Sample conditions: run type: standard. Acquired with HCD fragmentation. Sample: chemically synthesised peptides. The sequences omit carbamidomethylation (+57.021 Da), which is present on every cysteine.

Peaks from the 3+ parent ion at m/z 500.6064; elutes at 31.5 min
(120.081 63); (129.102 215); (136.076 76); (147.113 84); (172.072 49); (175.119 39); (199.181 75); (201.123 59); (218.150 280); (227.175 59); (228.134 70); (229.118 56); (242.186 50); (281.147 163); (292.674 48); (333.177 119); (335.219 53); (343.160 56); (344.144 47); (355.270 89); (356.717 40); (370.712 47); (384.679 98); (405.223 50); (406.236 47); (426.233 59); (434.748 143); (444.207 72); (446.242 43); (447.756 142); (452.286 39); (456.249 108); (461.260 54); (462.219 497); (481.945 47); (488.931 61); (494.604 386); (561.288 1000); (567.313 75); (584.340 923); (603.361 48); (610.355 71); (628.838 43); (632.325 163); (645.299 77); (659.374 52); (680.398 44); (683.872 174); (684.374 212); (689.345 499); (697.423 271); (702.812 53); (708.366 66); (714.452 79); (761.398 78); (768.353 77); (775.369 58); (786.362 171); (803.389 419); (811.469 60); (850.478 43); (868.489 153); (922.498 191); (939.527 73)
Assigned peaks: y1 +K 147.113 | y2 +A 218.150 | y3 +D 333.177 | y4 +E 462.219 | y5 +V 561.288 | y5^2 281.147 | y6 +A 632.325 | y7 +G 689.345 | y8 +N 803.389 | b2 +KL 242.186 | b3 +L 355.270 | b5 +ND 584.340 | b5^2 292.674 | b6 +L 697.423 | b7 +N 811.469 | b7^2 406.236 | b8 +G 868.489 | b8^2 434.748 | b9 +A 939.527 | y1-H2O 129.102 | y2-NH3 201.123 | y4-H2O 444.207 | y8-NH3 786.362 | b4-NH3 452.286 | b5-NH3 567.313 | b6-NH3 680.398 | b8-H2O 850.478 | b8-NH3^2 426.233 | b9-NH3 922.498 | b9-H2O^2 461.260 | precursor-H2O^3 494.604 | int(NG) 172.072 | int(LL-CO) 199.181 | int(LL) 227.175 | int(LN) 228.134 | int(DL) 229.118 | int(LND) 343.160 | int(VED) 344.144
Shortlist: {"KLLNDLNGAVEDAK": "secure"}
PTMs: none; Calculated mass: 1498.7991 Da; Precursor error: -1.2 ppm; Share of listed intensity explained: 78%